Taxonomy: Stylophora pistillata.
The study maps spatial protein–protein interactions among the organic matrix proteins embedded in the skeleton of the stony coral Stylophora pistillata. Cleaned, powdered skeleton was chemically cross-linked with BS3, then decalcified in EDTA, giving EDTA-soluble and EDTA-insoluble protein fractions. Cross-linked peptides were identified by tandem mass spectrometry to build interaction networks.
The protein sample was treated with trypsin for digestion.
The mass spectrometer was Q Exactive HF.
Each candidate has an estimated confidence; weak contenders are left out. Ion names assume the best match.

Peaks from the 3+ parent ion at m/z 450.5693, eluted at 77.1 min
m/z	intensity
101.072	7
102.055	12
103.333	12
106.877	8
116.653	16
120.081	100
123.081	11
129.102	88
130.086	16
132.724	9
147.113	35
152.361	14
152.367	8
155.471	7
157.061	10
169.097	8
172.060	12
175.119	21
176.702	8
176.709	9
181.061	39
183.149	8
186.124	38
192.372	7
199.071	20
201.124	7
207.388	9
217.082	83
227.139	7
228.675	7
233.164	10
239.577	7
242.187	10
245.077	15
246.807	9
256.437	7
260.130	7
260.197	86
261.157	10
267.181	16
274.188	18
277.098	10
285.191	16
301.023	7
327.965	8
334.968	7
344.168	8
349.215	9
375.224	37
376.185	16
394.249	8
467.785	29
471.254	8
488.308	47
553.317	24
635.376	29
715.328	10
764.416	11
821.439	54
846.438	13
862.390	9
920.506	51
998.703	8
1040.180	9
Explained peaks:
147.113: y1+
260.197: y2+
375.224: y3+
488.308: y4+
635.376: y5+
764.416: y6+
821.439: y7+
920.506: y8+
553.317: y10++
245.077: b2+
715.328: b7+
862.390: b8+
129.102: y1-H2O+
130.086: y1-NH3+
242.187: y2-H2O+
217.082: a2+
186.124: int(GK)
233.164: int(FL-CO)
261.157: int(FL)
285.191: int(GKV)
376.185: int(FLD)
102.055: immonium E
120.081: immonium F
Rank 1: DEGKVGEFLDLK
Posterior probability: 0.99
Modified residues: none; Formula: C60H96N14O21; Theoretical neutral mass: 1348.6874 Da; Mass error: -1.0 ppm; Intensity explained: 64%; Cleavages seen: 9 of 11; Precursor neutral mass: 1348.686 Da; Termini: one end was not made by the enzyme; Order taken from the database: D1-E2, G3-K4